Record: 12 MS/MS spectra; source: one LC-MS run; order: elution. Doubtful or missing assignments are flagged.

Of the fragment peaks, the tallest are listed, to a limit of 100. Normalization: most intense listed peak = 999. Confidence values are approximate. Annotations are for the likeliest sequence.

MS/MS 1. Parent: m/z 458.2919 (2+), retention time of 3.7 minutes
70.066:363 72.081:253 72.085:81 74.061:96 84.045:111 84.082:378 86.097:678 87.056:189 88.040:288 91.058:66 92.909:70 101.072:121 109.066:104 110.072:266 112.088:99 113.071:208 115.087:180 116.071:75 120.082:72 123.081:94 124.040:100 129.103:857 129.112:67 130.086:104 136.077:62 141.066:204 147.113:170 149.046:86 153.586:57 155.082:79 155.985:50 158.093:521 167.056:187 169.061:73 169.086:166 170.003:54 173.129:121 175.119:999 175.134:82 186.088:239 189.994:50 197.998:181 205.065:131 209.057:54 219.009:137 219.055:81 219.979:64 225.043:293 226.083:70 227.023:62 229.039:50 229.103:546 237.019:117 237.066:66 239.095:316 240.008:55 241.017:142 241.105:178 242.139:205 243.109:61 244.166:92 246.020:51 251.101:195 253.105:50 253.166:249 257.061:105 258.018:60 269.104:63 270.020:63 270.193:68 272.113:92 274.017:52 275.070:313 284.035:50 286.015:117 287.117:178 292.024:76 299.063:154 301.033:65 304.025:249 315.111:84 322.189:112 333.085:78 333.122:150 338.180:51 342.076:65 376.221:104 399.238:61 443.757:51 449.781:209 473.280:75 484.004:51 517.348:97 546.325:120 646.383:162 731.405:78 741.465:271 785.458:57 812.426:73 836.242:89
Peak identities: none
First choice: unknown

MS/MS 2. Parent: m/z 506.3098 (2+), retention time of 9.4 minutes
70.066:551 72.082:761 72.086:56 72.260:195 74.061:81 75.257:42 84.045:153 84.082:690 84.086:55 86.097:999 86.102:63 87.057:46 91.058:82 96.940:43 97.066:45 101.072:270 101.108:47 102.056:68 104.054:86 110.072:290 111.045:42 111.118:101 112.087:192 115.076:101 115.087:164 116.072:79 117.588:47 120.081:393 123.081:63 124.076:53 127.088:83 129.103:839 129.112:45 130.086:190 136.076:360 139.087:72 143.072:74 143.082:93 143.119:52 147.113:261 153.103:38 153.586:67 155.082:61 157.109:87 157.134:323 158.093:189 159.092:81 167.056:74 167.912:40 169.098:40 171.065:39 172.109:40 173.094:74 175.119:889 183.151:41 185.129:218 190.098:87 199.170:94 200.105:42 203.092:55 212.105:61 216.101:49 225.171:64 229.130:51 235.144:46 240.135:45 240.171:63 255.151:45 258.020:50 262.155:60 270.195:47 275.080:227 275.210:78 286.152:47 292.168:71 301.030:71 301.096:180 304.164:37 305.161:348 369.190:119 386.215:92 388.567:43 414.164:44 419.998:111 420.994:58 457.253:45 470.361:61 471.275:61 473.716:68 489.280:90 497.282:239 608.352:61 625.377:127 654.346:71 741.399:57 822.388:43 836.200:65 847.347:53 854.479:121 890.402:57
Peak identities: none
First choice: unknown

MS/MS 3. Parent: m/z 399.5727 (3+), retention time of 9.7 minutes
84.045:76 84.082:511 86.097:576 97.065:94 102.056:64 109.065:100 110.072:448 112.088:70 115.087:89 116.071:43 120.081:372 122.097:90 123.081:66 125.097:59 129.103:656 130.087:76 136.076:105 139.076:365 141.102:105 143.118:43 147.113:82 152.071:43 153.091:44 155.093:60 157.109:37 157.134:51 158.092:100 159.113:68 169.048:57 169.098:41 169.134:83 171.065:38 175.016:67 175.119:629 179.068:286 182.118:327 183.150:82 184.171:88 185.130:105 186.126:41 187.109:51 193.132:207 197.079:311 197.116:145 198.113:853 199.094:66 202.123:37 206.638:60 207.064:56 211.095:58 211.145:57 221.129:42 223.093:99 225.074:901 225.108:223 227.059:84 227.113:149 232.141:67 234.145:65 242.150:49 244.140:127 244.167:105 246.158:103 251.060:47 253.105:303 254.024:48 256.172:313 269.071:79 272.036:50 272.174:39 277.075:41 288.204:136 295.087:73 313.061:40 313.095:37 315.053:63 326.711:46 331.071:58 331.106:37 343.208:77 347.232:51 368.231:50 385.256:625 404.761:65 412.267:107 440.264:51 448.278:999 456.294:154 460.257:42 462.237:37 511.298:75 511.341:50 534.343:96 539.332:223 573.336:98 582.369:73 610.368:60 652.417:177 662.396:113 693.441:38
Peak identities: 84.05 imm. E-H2O, 86.10 imm. L/I, 102.06 imm. E, 112.09 imm. R-NH3, 157.11 y_1-H2O, 157.13 a_2, 158.09 y_1-NH3, 175.12 y_1, 185.13 b_2, 193.13 y_3++, 288.20 y_2, 368.23 y_3-NH3, 385.26 y_3, 456.29 y_4
First choice: LATALEAAAPLR
Reliability: 40%

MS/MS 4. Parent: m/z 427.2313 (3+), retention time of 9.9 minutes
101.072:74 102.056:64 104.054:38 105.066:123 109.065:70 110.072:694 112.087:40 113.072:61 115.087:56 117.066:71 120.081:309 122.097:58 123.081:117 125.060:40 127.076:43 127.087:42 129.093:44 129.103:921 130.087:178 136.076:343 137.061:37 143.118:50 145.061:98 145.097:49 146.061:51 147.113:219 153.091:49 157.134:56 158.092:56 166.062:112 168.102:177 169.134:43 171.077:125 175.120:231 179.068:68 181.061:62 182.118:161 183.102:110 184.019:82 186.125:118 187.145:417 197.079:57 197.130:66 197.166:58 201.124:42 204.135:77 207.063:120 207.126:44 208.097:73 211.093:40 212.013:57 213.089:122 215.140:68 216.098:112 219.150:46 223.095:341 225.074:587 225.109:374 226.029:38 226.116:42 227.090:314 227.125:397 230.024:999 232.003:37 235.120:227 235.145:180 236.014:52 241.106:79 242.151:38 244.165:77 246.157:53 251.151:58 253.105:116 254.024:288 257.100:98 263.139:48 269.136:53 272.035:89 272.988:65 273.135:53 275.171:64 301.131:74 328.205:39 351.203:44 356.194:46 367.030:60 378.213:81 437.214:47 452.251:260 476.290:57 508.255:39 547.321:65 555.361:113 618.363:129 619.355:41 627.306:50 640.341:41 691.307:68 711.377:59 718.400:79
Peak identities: none
First choice: no confident match

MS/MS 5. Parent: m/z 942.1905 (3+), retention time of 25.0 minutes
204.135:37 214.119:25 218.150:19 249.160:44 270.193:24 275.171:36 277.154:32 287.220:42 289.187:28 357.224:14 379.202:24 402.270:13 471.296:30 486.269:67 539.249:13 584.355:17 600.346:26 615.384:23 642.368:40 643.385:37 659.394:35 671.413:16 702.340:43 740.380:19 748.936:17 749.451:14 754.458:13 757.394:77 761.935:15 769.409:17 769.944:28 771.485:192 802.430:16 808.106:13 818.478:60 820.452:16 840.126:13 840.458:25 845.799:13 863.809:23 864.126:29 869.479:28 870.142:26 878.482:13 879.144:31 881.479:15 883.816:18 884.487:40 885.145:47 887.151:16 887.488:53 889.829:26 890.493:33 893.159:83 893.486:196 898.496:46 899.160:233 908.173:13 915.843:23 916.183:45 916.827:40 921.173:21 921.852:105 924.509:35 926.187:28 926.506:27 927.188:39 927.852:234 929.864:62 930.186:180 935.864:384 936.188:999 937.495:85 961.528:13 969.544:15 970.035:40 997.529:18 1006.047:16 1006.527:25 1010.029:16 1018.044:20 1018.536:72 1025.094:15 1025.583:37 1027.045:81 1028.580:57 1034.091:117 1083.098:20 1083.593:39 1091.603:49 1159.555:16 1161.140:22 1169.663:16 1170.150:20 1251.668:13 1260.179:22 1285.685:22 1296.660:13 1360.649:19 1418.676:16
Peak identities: none
First choice: none found

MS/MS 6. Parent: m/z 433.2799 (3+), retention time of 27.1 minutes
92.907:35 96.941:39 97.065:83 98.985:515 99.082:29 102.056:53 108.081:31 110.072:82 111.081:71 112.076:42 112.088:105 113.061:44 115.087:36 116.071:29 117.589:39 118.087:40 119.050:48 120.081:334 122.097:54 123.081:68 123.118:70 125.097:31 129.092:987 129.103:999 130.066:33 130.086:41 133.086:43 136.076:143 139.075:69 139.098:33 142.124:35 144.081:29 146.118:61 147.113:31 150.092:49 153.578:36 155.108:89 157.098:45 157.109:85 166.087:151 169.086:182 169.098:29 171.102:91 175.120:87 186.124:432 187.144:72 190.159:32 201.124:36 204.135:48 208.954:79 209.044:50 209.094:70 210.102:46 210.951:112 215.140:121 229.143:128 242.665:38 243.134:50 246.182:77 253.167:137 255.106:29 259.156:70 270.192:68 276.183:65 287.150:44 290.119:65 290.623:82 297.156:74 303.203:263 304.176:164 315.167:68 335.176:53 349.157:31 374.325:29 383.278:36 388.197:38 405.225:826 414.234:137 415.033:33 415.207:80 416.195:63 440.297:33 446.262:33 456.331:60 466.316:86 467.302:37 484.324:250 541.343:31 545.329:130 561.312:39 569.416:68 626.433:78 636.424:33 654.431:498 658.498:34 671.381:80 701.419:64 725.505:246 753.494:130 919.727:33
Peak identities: none
First choice: no confident match

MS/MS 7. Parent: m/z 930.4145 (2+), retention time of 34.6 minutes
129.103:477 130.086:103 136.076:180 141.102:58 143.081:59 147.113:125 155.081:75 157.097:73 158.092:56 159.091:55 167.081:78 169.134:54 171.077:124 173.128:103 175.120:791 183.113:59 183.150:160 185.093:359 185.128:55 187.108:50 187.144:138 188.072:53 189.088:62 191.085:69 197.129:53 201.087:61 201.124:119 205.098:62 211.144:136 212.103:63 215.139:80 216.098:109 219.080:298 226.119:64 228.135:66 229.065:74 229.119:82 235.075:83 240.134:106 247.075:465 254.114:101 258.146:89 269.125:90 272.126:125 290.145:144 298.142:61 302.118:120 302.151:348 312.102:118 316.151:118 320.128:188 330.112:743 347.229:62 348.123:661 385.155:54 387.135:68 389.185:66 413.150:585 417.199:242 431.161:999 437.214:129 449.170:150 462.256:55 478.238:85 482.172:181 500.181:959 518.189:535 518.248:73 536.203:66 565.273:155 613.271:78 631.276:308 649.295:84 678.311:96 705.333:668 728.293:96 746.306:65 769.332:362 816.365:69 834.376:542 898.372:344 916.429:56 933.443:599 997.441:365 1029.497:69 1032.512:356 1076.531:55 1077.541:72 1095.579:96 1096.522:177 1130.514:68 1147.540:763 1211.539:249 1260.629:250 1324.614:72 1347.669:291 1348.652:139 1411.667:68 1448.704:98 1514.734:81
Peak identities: none
First choice: unidentified

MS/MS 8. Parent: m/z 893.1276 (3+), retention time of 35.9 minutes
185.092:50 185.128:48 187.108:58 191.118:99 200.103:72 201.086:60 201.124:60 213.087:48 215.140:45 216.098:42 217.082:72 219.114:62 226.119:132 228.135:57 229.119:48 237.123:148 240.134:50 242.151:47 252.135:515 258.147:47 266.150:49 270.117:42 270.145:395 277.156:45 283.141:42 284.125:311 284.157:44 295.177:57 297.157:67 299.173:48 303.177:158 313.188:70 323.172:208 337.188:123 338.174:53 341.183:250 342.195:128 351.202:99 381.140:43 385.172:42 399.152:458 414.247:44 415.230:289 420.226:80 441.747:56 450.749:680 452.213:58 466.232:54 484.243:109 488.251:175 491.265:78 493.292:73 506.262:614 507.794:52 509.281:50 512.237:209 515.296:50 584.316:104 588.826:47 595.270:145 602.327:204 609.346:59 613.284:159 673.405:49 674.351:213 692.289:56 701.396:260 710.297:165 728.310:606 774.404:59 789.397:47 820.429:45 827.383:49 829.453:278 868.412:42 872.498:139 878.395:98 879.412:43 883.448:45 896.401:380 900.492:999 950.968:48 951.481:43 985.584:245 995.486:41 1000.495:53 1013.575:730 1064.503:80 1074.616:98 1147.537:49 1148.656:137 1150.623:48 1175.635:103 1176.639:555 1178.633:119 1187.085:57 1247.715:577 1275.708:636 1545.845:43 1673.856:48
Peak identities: none
First choice: no confident match

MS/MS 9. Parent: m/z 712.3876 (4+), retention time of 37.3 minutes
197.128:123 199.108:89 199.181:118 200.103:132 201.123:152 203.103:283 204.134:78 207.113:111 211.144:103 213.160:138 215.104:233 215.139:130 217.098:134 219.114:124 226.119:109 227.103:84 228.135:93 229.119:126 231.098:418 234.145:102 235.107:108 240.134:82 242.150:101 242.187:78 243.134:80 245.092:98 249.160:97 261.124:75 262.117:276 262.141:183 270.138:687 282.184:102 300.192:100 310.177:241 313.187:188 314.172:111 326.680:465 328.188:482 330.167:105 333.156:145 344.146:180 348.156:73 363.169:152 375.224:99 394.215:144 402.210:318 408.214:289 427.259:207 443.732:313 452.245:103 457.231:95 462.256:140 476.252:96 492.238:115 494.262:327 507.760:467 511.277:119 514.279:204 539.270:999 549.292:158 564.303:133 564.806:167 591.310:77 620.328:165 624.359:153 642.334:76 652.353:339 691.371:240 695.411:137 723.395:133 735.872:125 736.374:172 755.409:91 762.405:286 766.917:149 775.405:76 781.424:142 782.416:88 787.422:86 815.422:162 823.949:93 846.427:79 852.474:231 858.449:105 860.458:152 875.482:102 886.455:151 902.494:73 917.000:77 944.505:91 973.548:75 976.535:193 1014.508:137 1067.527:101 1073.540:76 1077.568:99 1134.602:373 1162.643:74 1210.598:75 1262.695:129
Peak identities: none
First choice: not identified

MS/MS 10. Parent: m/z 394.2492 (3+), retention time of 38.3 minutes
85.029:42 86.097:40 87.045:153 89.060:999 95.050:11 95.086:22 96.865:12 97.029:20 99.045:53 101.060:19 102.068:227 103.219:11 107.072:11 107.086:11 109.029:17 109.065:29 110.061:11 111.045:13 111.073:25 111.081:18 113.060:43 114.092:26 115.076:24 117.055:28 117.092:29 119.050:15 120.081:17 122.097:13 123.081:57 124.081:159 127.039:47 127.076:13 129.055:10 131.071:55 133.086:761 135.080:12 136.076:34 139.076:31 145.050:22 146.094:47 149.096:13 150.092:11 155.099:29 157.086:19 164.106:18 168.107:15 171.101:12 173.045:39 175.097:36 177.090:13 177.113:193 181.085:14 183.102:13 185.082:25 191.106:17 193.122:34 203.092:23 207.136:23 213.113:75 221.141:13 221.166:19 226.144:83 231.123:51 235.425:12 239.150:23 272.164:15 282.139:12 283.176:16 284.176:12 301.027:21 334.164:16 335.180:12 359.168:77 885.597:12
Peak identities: none
First choice: no reliable match

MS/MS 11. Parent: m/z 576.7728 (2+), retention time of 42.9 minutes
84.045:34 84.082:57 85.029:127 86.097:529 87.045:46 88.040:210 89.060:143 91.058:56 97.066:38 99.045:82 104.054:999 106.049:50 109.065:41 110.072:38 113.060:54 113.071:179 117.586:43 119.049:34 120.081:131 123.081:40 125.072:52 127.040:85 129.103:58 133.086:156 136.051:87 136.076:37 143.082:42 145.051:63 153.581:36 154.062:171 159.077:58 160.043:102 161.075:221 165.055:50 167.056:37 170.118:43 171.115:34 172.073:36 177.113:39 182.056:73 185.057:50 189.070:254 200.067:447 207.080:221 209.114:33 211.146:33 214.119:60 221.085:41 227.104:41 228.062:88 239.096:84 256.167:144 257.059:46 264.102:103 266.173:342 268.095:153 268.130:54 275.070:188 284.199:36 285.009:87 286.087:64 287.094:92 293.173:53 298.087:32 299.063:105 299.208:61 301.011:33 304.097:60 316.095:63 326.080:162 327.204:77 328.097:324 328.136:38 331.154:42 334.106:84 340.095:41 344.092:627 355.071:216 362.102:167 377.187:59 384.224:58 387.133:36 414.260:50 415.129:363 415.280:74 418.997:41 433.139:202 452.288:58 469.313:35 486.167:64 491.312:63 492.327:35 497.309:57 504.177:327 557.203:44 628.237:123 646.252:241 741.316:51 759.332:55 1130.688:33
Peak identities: none
First choice: unknown

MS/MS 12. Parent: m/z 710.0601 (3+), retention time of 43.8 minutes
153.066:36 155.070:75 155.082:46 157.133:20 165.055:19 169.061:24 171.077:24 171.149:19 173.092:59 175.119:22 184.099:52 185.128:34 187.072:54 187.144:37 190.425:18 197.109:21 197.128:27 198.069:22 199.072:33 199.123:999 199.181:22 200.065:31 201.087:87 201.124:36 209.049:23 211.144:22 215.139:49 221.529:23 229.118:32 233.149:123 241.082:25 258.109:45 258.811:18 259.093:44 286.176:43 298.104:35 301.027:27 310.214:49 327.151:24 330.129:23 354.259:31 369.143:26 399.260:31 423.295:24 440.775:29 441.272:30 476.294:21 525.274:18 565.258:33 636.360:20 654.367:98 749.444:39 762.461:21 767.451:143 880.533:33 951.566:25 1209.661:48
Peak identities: none
First choice: not identified

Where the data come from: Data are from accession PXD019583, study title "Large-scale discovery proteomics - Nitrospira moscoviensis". The sample is from Nitrospira moscoviensis. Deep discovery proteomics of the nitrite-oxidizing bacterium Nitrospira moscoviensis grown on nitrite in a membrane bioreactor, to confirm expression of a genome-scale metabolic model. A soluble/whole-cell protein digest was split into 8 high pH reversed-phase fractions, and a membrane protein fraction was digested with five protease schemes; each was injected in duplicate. The digestion used trypsin. What were the spectra measured on? Q Exactive.